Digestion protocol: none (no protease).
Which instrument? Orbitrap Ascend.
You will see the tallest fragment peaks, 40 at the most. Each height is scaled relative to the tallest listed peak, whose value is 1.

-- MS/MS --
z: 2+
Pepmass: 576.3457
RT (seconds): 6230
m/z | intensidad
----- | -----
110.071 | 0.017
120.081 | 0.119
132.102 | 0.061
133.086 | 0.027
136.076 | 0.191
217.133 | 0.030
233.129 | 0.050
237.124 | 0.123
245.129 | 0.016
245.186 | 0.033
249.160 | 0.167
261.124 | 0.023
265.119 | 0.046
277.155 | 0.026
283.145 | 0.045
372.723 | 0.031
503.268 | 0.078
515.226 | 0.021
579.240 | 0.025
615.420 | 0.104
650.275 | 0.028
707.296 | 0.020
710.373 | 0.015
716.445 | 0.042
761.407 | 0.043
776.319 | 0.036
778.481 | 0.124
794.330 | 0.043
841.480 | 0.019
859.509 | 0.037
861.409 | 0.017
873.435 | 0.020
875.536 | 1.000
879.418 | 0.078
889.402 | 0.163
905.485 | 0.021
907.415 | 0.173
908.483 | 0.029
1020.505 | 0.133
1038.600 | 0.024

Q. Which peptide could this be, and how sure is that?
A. IYPYIRTLL
Probability: 99%
Other possibilities: none

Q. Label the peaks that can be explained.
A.
- 132.102: y1
- 136.076: Y immonium
- 233.129: int. YP-CO
- 245.186: y2
- 249.160: a2
- 261.124: int. YP
- 277.155: b2
- 615.420: y5
- 778.481: y6
- 875.536: y7
- 1038.600: y8

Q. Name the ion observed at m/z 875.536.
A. m/z 875.536: y7, the last 7 residues (PYIRTLL), charge 1+.